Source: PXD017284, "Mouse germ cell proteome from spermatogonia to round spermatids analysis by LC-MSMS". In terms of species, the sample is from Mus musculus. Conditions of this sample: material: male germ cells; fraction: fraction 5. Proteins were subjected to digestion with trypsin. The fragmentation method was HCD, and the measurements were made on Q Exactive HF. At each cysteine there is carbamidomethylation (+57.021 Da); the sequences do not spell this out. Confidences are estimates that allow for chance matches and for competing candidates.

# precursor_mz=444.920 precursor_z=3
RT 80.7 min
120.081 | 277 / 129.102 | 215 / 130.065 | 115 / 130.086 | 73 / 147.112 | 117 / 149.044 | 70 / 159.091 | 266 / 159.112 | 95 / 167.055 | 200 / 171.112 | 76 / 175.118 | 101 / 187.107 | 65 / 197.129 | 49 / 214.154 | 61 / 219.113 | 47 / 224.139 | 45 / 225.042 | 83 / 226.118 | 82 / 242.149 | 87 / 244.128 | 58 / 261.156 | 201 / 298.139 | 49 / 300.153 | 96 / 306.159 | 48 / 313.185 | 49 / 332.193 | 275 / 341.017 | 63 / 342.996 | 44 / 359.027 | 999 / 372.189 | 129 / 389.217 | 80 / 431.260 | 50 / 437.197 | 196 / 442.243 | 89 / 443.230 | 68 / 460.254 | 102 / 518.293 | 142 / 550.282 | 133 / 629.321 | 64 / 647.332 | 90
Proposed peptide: QLFALLESVANK
Match probability: 0.99
Modifications: none
Formula: C61H101N15O18
Bond coverage: 9 of 11
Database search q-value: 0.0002
Protein: Midasin (Mdn1, A2ANY6)
Organism: Mus musculus
Stretches of unproven order: Q1-L2
Matched peaks: 147.112 y1, 261.156 y2, 332.193 y3, 431.260 y4, 518.293 y5, 647.332 y6, 242.149 b2, 389.217 b3, 460.254 b4, 129.102 y1-H2O, 130.086 y1-NH3, 244.128 y2-NH3, 629.321 y6-H2O, 224.139 b2-H2O, 372.189 b3-NH3, 442.243 b4-H2O, 443.230 b4-NH3, 214.154 a2, 120.081 immonium F